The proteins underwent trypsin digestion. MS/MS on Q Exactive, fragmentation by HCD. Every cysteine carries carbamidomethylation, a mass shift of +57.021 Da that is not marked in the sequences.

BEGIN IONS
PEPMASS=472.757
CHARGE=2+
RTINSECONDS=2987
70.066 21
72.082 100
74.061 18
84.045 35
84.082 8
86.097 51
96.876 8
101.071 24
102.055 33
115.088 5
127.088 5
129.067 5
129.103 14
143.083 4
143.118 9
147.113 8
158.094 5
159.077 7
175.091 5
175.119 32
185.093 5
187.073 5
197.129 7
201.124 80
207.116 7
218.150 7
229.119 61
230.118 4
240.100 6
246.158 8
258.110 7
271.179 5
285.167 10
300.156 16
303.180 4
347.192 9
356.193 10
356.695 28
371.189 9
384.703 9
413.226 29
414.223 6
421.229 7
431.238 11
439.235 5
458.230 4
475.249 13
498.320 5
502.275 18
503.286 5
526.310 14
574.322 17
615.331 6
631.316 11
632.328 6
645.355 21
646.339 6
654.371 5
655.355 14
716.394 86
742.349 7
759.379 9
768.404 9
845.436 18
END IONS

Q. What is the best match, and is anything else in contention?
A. VEAAVQEAK (confidence 99%)

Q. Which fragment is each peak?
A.
ion	m/z
immonium V	72.082
immonium E-H2O	84.045
immonium K-NH3	84.082
immonium Q	101.071
immonium E	102.055
internal AA-CO	115.088
y1-H2O	129.103
internal AA	143.083
y1	147.113
a2	201.124
y2	218.150
b2	229.119
internal QE-H2O	240.100
internal QE	258.110
b3	300.156
y3	347.192
b4	371.189
y4	475.249
y5	574.322
y6	645.355
y7	716.394
y8	845.436

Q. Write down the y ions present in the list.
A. y1, y2, y3, y4, y5, y6, y7 and y8.